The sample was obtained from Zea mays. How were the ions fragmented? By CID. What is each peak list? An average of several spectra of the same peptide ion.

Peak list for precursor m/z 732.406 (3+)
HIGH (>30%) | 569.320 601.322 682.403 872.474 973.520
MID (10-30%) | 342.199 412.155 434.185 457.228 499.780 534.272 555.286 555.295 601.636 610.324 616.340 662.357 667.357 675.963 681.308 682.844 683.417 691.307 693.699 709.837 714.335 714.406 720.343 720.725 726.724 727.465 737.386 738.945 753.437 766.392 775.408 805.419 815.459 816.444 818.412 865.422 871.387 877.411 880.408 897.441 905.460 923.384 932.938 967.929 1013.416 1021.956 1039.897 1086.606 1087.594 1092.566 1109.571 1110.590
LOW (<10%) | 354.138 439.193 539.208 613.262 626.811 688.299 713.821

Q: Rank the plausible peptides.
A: VIELNLANNQLTGTLPDLTR (near certain, 99%)

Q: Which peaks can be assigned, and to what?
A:
b3: 342.199
int NQLT: 457.228
b5: 569.320
y5: 601.322
b6: 682.403
b6 iso1: 683.417
y6: 714.406
p-NH3+++: 726.724
b7: 753.437
y15-NH3++: 805.419
y7: 815.459
y8: 872.474
y9: 973.520
y10: 1086.606
y10 iso1: 1087.594
b10-NH3: 1092.566
b10: 1109.571
b10 iso1: 1110.590

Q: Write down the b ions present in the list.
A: b3, b5, b6, b7 and b10.